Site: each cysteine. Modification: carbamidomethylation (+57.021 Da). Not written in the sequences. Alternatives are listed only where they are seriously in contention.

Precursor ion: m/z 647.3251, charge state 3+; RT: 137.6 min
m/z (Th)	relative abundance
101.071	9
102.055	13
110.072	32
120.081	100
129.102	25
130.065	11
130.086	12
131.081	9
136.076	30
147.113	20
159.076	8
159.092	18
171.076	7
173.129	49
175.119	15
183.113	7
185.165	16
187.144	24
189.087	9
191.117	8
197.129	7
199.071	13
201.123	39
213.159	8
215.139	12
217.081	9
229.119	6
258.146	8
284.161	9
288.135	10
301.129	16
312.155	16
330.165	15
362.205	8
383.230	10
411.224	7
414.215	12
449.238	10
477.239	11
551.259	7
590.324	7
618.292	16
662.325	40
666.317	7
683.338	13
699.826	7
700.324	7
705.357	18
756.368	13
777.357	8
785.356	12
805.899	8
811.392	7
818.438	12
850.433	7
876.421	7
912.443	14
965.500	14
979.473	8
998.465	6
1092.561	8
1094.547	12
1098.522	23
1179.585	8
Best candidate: ESLVLYHWTQSFSSQK (confident)
Molecular formula: C89H130N22O27 | Calculated monoisotopic mass: 1938.9476 Da | Explained intensity: 67% | Backbone bonds with an ion: 12 of 15 | Protein's organism: Homo sapiens | Neutral mass: 1938.953 Da | Order not shown by the fragments: E1-S2, S11-F12, S14-Q15
Assignments: 147.113 y1; 362.205 y3; 449.238 y4; 683.338 y6; 811.392 y7; 912.443 y8; 1098.522 y9; 618.292 y10++; 699.826 y11++; 756.368 y12++; 805.899 y13++; 217.081 b2; 330.165 b3; 129.102 y1-H2O; 130.086 y1-NH3; 258.146 y2-NH3; 666.317 y6-NH3; 199.071 b2-H2O; 312.155 b3-H2O; 411.224 b4-H2O; 102.055 a1; 189.087 a2; 173.129 int SL-CO; 183.113 int SL-H2O; 185.165 int LV-CO; 201.123 int SL; 213.159 int LV; 288.135 int WT; 301.129 int YH; 414.215 int LYH; 101.071 immonium Q; 110.072 immonium H; 120.081 immonium F; 136.076 immonium Y; 159.092 immonium W; 700.324 y11++ M+1

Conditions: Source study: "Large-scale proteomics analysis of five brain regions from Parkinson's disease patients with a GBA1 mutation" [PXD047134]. Organism of origin: Homo sapiens. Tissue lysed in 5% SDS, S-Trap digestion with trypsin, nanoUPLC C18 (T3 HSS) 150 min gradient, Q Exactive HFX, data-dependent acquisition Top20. Conditions of this sample: material: brain tissue; clinical group: idiopathic Parkinson's disease. Enzyme: trypsin. Fragmentation = HCD.